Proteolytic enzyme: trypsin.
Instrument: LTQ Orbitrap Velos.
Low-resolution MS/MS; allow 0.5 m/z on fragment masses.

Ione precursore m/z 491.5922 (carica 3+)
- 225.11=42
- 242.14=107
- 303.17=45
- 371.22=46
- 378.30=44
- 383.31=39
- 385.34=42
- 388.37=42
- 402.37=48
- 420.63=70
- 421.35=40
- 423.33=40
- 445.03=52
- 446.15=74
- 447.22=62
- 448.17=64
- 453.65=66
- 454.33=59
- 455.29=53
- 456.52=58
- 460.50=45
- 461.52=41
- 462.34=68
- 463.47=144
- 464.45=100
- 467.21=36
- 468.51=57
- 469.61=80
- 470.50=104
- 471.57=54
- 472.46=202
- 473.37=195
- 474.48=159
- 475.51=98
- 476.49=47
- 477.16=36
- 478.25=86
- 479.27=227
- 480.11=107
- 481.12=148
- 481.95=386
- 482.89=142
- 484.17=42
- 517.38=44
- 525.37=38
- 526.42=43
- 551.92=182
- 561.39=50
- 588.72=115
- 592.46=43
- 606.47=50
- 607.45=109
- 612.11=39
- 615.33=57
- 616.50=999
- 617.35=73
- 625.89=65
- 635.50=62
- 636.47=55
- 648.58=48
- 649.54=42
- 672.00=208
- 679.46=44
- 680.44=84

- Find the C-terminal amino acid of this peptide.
  The residue is arginine (R).

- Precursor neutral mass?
  (m/z − 1.00728) × 3 = 1471.755 Da.

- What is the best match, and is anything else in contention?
  * LQEYVAMLHAAAR: 99%

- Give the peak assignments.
  388.37 y4, 525.37 y5, 470.50 y9++, 551.92 y10++, 616.50 y11++, 680.44 y12++, 242.14 b2, 607.45 y11-H2O++